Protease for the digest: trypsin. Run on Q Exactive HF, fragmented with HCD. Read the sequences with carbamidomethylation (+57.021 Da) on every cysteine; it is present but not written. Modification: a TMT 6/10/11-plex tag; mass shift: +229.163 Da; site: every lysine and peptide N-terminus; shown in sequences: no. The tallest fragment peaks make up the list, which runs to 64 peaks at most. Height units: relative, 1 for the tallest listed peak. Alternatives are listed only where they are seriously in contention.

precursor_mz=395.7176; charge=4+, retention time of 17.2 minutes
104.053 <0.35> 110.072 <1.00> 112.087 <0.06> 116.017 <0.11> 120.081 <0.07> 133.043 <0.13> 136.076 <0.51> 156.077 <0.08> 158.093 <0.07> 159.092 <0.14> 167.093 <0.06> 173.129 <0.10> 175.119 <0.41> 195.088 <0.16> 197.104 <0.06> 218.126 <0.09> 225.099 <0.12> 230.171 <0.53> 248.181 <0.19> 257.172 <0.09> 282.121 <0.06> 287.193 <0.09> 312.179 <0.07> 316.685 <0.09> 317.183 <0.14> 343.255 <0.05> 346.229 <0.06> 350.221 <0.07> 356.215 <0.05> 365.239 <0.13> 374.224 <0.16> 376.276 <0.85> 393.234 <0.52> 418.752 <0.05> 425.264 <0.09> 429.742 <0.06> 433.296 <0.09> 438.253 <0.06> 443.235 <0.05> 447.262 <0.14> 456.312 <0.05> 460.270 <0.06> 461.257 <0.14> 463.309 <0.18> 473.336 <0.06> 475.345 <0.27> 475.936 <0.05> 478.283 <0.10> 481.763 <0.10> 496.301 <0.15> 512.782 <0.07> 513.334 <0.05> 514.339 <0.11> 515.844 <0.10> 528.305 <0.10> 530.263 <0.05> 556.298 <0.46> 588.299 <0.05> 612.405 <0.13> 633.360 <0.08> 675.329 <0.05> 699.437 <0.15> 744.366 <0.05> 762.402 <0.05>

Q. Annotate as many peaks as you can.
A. y1 = 376.28, y2 = 475.35, y3 = 612.41, y4 = 699.44, y4(2+) = 350.22, y5(2+) = 418.75, y6(2+) = 447.26, y7(2+) = 512.78, b1 = 393.23, b2 = 556.30, b4 = 744.37, y6-18(2+) = 438.25, a1 = 365.24, a2 = 528.31, internal-GH-28 = 167.09, internal-GH = 195.09, internal-HS-28 = 197.10, internal-HS = 225.10, internal-GHS = 282.12, immonium M = 104.05, immonium H = 110.07, immonium Y = 136.08, intact tag = 230.17

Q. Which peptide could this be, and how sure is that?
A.
  YYMGHSHVK (confidence 99%)